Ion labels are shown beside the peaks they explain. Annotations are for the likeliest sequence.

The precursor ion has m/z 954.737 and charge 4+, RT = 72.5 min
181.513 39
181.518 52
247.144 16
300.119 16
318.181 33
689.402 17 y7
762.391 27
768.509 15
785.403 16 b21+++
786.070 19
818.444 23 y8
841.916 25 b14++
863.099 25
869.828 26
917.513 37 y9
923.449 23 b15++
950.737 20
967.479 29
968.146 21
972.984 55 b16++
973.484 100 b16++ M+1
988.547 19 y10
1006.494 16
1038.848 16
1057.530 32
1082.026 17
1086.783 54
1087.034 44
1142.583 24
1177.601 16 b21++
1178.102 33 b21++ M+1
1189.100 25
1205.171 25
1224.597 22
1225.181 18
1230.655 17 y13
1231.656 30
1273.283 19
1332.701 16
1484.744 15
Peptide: LGAERFWNLLHTEDYVPALGAMTGGQAVEMVAAGLK
Assignment confidence: probable, 90%
Modified residues: none | Formula: C171H267N45O50S2 | Matched intensity: 35% | Backbone bonds with an ion: 9 of 35 | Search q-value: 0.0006 | Observed mass: 3814.919 Da | Order not shown by the fragments: L1-D14, P17-A21, M22-T23, G24-Q26, M30-K36

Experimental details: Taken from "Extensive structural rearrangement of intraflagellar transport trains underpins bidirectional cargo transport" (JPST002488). The origin of the sample is Chlamydomonas reinhardtii. The sample: strain: CC-4422 (dhc1b-3, mt+); genotype: dhc1b-3 temperature-sensitive dynein-2 heavy chain mutant; material: cilia; treatment: 34 °C for 10 hours, in situ DSSO cross-linking; medium: Tris-acetate-phosphate (TAP); extract: DSSO cross-linked peptides, size exclusion chromatography fraction; fraction: SEC B2. The digestion used trypsin. The instrument in this experiment was Orbitrap Eclipse.